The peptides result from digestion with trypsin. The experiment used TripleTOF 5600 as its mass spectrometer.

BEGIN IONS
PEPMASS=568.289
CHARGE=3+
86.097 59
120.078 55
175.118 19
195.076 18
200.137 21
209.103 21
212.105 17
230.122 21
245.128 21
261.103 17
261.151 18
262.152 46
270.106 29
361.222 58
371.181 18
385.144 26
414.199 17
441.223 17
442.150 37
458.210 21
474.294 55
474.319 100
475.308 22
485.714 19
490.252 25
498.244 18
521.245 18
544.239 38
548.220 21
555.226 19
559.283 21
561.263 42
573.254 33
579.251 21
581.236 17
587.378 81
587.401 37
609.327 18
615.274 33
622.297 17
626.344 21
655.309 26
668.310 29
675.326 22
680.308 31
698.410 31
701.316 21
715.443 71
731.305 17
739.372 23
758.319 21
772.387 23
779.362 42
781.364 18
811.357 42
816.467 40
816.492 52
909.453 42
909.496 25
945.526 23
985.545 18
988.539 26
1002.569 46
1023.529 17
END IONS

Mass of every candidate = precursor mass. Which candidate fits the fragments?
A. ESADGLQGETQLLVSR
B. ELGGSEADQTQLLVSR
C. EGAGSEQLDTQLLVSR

Option A.

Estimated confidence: high
Interpreted peaks: 175.118 -> y1, 262.152 -> y2, 361.222 -> y3, 587.378 -> y5, 715.443 -> y6, 816.492 -> y7, 945.526 -> y8, 1002.569 -> y9, 573.254 -> b6, 701.316 -> b7, 758.319 -> b8, 245.128 -> y2-NH3, 698.410 -> y6-NH3, 985.545 -> y9-NH3, 270.106 -> b3-H2O, 442.150 -> b5-H2O, 414.199 -> int(DGLQ), 86.097 -> imm L/I